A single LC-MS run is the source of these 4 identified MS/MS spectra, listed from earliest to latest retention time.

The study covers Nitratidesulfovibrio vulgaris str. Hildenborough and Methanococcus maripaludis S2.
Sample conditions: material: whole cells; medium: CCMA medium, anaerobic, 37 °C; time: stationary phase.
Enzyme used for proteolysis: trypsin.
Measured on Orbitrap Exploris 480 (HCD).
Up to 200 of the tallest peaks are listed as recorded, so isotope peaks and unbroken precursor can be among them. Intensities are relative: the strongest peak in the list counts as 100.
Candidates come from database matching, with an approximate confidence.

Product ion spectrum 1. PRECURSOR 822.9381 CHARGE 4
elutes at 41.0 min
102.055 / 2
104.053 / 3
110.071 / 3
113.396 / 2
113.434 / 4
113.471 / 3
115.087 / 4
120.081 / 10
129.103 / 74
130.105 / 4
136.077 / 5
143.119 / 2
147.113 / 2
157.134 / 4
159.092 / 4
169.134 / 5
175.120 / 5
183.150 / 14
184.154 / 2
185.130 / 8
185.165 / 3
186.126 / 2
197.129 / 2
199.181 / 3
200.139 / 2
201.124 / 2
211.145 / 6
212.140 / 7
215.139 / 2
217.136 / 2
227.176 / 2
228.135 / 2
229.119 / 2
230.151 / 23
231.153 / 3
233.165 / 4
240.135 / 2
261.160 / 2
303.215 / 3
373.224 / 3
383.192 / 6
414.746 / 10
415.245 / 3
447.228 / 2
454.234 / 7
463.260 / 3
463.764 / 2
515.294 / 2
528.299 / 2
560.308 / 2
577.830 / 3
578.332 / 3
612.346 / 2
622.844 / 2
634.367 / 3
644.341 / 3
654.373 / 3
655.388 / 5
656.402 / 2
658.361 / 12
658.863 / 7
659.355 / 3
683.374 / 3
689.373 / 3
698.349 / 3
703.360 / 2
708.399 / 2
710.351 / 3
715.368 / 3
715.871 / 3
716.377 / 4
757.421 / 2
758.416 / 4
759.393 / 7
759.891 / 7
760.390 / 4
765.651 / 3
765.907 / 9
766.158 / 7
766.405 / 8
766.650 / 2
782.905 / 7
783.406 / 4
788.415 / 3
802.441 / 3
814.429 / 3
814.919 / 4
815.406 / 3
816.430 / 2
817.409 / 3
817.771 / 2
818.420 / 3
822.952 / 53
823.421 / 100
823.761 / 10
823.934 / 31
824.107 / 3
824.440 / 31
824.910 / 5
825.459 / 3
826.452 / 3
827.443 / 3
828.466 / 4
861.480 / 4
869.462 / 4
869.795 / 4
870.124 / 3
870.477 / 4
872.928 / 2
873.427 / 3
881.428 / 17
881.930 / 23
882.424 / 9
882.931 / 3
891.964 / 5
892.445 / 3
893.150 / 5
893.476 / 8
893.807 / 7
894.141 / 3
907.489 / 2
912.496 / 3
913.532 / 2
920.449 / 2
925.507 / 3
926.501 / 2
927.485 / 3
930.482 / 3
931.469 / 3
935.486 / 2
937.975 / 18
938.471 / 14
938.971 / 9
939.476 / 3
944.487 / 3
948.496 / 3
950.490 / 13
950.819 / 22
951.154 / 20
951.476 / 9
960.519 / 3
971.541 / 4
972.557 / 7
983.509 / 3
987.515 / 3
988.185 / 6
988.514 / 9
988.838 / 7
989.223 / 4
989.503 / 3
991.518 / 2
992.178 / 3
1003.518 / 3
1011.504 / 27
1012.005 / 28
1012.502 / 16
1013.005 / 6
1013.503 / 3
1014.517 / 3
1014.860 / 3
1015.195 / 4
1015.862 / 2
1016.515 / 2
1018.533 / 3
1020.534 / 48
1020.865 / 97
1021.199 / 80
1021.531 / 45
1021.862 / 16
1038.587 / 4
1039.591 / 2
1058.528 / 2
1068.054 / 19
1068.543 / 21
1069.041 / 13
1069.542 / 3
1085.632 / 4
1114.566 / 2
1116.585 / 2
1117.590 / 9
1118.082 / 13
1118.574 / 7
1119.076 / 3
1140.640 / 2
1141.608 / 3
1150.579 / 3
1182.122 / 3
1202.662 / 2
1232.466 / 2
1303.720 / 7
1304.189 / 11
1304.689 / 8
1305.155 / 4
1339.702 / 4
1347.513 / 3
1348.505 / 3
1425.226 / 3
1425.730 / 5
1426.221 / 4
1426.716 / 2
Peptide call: TKPIGDAPFKVIFLDESDALTSDAQNALRR
Reliability: 99%
Peak annotations:
mz,ion
102.055,imm E
120.081,imm F
175.120,y1
212.140,b2-H2O
230.151,b2
231.153,b2 iso1
373.224,internal PFK
383.192,internal PIGD
414.746,y7++
415.245,y7++ iso1
454.234,internal PIGDA
463.260,y8-H2O++
463.764,y8-H2O++ iso1
528.299,b10++
577.830,b11++
578.332,b11++ iso1
612.346,b6
622.844,y11++
634.367,b12++
658.361,y12++
658.863,y12++ iso1
683.374,b7
715.871,y13++
716.377,y13++ iso1
759.393,y14++
759.891,y14++ iso1
760.390,y14++ iso2
765.651,y28++++
765.907,y28++++ iso1
766.158,y28++++ iso2
766.405,y28++++ iso3
814.919,y15-H2O++
815.406,y15-NH3++
818.420,precursor-H2O++++
869.462,y23+++
869.795,y23+++ iso1
870.124,y23+++ iso2
872.928,y16-NH3++
873.427,y16-NH3++ iso1
881.428,y16++
881.930,y16++ iso1
882.424,y16++ iso2
882.931,y16++ iso3
893.150,y24+++
893.476,y24+++ iso1
893.807,y24+++ iso2
894.141,y24+++ iso3
925.507,y8-H2O
927.485,b9
931.469,y25+++
937.975,y17++
938.471,y17++ iso1
938.971,y17++ iso2
939.476,y17++ iso3
950.490,y26+++
950.819,y26+++ iso1
951.154,y26+++ iso2
987.515,b18++
988.185,y27+++
988.514,y27+++ iso1
1011.504,y18++
1012.005,y18++ iso1
1012.502,y18++ iso2
1013.005,y18++ iso3
1020.534,y28+++
1020.865,y28+++ iso1
1021.199,y28+++ iso2
1021.531,y28+++ iso3
1038.587,b10-NH3
1039.591,b10-NH3 iso1
1068.054,y19++
1114.566,y10-NH3
1117.590,y20++
1118.082,y20++ iso1
1118.574,y20++ iso2
1119.076,y20++ iso3
1425.226,y26++
1425.730,y26++ iso1
1426.221,y26++ iso2
1426.716,y26++ iso3

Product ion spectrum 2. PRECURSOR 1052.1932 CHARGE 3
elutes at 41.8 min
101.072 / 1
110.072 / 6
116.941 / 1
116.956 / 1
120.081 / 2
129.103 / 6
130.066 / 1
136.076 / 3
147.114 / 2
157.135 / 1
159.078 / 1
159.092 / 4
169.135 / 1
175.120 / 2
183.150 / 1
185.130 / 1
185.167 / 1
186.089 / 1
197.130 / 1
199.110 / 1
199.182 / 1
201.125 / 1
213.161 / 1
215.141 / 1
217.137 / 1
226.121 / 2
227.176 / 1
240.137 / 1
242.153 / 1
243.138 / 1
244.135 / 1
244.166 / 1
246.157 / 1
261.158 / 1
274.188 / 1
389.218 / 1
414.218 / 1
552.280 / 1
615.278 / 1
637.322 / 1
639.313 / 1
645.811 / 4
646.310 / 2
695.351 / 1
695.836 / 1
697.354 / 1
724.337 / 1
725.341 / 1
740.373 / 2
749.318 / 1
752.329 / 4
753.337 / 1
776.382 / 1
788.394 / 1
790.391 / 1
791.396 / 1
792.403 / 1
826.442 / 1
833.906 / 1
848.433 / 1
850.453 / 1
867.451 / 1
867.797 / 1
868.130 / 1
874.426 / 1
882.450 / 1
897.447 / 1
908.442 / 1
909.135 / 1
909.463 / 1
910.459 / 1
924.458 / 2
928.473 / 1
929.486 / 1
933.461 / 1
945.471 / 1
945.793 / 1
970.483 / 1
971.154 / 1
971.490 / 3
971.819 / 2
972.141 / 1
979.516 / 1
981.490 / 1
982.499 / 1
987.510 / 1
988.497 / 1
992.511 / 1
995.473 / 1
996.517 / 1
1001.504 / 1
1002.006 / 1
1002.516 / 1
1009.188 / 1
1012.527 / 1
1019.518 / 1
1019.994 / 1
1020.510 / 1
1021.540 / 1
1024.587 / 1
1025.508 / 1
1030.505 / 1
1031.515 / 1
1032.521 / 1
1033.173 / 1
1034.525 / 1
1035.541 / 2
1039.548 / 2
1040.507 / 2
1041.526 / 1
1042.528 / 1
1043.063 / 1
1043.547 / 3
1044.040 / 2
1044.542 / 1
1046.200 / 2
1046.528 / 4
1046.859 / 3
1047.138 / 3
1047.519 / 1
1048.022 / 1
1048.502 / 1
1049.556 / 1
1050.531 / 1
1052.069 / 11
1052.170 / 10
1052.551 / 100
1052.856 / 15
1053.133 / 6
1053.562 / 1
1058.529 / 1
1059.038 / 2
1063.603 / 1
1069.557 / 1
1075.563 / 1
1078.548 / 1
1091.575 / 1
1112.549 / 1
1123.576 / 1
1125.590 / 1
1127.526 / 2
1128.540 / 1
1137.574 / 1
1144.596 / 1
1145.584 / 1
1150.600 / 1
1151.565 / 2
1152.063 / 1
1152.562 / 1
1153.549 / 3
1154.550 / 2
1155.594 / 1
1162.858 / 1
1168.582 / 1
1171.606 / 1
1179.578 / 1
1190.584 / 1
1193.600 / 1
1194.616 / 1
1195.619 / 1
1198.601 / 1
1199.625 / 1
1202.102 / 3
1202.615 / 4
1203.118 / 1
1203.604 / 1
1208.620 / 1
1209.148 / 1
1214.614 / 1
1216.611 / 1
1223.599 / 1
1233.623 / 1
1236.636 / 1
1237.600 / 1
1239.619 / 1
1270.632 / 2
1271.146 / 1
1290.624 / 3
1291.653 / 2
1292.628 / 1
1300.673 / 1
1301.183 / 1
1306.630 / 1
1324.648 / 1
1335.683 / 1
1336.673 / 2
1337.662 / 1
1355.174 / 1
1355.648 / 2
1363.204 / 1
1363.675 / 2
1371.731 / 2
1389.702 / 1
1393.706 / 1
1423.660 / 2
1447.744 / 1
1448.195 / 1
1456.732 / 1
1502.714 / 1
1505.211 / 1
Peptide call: GWWGGAHPFNLLGWSVVHNGEITSYGANK
Reliability: 99%
Peak annotations:
mz,ion
110.072,imm H
120.081,imm F
129.103,y1-H2O
136.076,imm Y
147.114,y1
159.092,imm W
186.089,internal GGA
244.135,y2-NH3
261.158,y2
389.218,y4
552.280,y5
615.278,b6
639.313,y6
645.811,y12++
646.310,y12++ iso1
695.351,y13++
697.354,b13++
724.337,a7
725.341,a7 iso1
740.373,y7
752.329,b7
753.337,b7 iso1
788.394,y15++
790.391,b14++
833.906,b15++
874.426,b16-H2O++
909.135,y26+++
909.463,y26+++ iso1
924.458,b17-NH3++
971.154,y27+++
971.490,y27+++ iso1
971.819,y27+++ iso2
982.499,y9
992.511,b18-H2O++
1001.504,b18++
1002.006,b18++ iso1
1002.516,b18++ iso2
1046.200,precursor-H2O+++
1046.528,precursor-NH3+++
1046.859,precursor-NH3+++ iso1
1058.529,b19++
1059.038,b19++ iso1
1078.548,b20-NH3++
1144.596,y21-H2O++
1151.565,b21++
1152.063,b21++ iso1
1152.562,b21++ iso2
1153.549,y11
1154.550,y11 iso1
1193.600,y22-NH3++
1202.102,y22++
1223.599,b11
1270.632,y23++
1290.624,y12
1336.673,b12
1363.204,y26++
1389.702,y13
1393.706,b13
1447.744,y27-NH3++

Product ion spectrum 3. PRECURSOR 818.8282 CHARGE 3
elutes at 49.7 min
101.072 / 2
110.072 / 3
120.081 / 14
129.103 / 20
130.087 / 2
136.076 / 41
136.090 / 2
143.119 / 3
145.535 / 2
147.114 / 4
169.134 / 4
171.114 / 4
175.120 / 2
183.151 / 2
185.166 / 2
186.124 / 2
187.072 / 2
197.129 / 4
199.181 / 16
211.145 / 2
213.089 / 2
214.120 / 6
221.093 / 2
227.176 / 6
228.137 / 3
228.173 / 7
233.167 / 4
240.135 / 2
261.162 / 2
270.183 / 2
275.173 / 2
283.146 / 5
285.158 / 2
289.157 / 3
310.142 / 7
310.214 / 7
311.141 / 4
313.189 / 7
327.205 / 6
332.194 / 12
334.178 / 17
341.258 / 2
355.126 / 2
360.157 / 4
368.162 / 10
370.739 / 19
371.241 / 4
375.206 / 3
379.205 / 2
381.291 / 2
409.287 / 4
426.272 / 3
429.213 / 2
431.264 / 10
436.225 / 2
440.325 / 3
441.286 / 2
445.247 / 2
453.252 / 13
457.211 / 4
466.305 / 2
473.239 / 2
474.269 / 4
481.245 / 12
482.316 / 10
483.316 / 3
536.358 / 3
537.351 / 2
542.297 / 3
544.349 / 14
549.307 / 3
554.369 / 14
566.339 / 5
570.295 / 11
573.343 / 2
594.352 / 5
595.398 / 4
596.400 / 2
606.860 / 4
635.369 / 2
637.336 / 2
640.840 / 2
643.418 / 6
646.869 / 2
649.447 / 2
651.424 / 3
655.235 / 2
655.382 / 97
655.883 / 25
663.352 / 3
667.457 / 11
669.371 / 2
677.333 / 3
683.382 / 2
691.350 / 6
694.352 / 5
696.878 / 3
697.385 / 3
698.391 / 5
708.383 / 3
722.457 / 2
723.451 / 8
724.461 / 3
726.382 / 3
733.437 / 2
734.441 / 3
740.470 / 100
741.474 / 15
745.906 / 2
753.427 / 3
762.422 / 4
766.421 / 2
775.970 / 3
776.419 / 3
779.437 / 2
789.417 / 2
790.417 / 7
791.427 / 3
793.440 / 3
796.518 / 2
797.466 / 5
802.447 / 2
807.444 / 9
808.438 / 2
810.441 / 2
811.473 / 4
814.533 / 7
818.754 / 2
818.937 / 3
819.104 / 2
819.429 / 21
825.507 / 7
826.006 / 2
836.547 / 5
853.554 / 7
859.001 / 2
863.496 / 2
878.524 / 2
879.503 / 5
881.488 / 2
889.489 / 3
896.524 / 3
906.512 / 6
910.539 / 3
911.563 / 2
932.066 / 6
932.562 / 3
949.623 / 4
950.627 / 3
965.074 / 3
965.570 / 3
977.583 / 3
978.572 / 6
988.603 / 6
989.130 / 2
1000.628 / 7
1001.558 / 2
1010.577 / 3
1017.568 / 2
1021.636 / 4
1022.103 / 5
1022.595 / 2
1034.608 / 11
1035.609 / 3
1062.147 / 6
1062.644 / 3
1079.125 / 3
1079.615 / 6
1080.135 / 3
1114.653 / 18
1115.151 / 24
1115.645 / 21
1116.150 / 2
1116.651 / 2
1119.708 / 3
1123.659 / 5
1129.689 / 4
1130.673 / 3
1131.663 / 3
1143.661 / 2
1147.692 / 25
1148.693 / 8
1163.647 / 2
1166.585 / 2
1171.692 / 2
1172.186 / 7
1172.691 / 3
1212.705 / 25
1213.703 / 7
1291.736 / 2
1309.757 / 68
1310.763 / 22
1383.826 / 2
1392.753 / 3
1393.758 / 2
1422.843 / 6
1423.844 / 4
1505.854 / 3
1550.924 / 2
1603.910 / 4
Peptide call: LIADLNVRPDIDGILLQLPLPR
Reliability: 90%
Peak annotations:
mz,ion
101.072,imm Q
175.120,y1
199.181,a2
227.176,b2
482.316,y4
483.316,y4 iso1
595.398,y5
596.400,y5 iso1
696.878,b13++
697.385,b13++ iso1
723.451,y6
724.461,y6 iso1
753.427,b14++
836.547,y7
878.524,b8-NH3
949.623,y8
950.627,y8 iso1
965.074,y17++
965.570,y17++ iso1
978.572,b18-NH3++
1079.125,y19++
1114.653,y20++
1115.151,y20++ iso1
1119.708,y10
1131.663,b21-H2O++
1392.753,b13
1393.758,b13 iso1
1505.854,b14
Looks chimeric with: IGYFLNVVKLPPDFIPVLVGQK [z=3] - y1 147.114, b2 171.114, y2 275.173, y3 332.194, b3 334.178, y4 431.264, b4 481.245, y5 544.349, y6 643.418, y7 740.470, b7 807.444, y8 853.554, b8 906.512, y9 1000.628, b9 1034.608, y10 1115.645, b10 1147.692, y11 1212.705, y12 1309.757, y13 1422.843

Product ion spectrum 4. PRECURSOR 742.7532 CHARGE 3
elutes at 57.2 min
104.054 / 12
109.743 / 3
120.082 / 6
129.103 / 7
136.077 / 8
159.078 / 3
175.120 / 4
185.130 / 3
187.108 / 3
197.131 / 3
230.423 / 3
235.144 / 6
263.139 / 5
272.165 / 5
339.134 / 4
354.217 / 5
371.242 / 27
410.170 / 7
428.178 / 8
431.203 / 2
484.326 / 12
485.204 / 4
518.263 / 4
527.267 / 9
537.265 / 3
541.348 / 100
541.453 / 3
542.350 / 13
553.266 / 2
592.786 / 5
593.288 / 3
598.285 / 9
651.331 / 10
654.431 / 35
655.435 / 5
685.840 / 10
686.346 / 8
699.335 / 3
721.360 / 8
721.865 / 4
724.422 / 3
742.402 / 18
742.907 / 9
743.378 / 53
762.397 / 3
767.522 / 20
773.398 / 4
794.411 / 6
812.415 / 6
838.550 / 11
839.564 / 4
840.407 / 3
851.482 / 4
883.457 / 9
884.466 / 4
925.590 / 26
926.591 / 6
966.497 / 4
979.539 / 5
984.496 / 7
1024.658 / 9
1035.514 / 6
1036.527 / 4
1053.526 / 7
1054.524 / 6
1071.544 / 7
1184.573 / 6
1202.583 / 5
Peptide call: DGPSAGITLATSMVSALLGIPVR
Reliability: 90%
Peak annotations:
mz,ion
104.054,imm M
159.078,internal SA
175.120,y1
185.130,internal LA
187.108,internal VS
197.131,internal PV
339.134,b4-H2O
354.217,y3-NH3
371.242,y3
410.170,b5-H2O
428.178,b5
484.326,y4
485.204,b6
541.348,y5
542.350,y5 iso1
598.285,b7
654.431,y6
655.435,y6 iso1
699.335,b8
767.522,y7
794.411,b9-H2O
812.415,b9
838.550,y8
883.457,b10
884.466,b10 iso1
925.590,y9
926.591,y9 iso1
966.497,b11-H2O
984.496,b11
1024.658,y10
1053.526,b12-H2O
1054.524,b12-H2O iso1
1071.544,b12
1184.573,b13-H2O
1202.583,b13